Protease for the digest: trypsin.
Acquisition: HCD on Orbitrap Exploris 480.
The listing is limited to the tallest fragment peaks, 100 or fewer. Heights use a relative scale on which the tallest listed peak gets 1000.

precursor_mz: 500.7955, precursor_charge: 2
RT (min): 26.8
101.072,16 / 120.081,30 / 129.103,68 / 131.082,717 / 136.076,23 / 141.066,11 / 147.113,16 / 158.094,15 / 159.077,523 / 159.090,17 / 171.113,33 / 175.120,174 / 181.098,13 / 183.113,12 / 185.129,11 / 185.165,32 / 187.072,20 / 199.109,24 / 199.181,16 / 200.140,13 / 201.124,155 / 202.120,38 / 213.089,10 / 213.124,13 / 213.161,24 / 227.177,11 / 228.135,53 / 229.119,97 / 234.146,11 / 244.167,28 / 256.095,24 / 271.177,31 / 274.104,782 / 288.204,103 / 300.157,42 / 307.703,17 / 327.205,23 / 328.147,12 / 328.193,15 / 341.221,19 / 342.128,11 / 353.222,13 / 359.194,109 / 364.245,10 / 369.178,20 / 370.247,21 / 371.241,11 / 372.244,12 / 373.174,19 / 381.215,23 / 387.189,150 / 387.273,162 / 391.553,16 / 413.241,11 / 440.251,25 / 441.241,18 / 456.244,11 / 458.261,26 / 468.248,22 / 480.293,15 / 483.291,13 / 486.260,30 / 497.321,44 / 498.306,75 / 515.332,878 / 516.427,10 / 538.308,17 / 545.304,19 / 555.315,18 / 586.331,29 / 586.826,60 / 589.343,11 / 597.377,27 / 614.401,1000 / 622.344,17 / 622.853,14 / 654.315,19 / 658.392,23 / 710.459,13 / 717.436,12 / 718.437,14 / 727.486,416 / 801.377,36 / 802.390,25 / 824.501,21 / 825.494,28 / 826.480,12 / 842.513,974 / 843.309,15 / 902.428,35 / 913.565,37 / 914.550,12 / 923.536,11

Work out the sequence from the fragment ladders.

Given a precursor m/z of 500.7955 and a charge of 2+, the neutral mass equals 999.576 Da.

y ladder (C-terminus first), start = water + proton (19.018):
y1 175.120: +156.102 = R
y2 288.204: +113.084 = L/I
y3 387.273: +99.069 = V
y4 515.332: +128.059 = Q
y5 614.401: +99.069 = V
y6 727.486: +113.085 = L/I
y7 842.513: +115.027 = D
MH+ exceeds the last y ion by 158.07, corresponding to a mass that would fit A + S, or G + T

b ladder, read from the N-terminal end, beginning with a proton (1.007):
b2 159.077: +158.070 = a mass that would fit A + S, or G + T
b3 274.104: +115.027 = D
b4 387.189: +113.085 = L/I
b5 486.260: +99.071 = V

Reading, N- to C-terminus: (158.070 Da)DLVQVLR (unresolved stretches are given as masses). Leu and Ile weigh the same, so both are written L.

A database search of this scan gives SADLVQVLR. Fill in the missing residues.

158.070: SA, 158.069 by calculation
The peptide's calculated mass is 999.571 Da.

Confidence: 99%
Identified fragments:
ion	m/z
immonium Q	101.072
a2	131.082
b2-18	141.066
y1-17	158.094
b2	159.077
y1	175.120
int(LV-28)	185.165
int(AD)	187.072
int(VQ-28)	200.140
int(DL-28)	201.124
int(LV)	213.161
int(VQ)	228.135
int(DL)	229.119
b3-18	256.095
y2-17	271.177
b3	274.104
y2	288.204
int(ADL)	300.157
y5(2+)	307.703
int(VQV)	327.205
int(LVQ)	341.221
a4	359.194
y6(2+)	364.245
b4-18	369.178
y3-17	370.247
b4	387.189
y3	387.273
int(DLVQ)	456.244
a5	458.261
b5-18	468.248
b5	486.260
y4-18	497.321
y4-17	498.306
y4	515.332
y5-17	597.377
y5	614.401
y6-17	710.459
y6	727.486
y7-18	824.501
y7-17	825.494
y7	842.513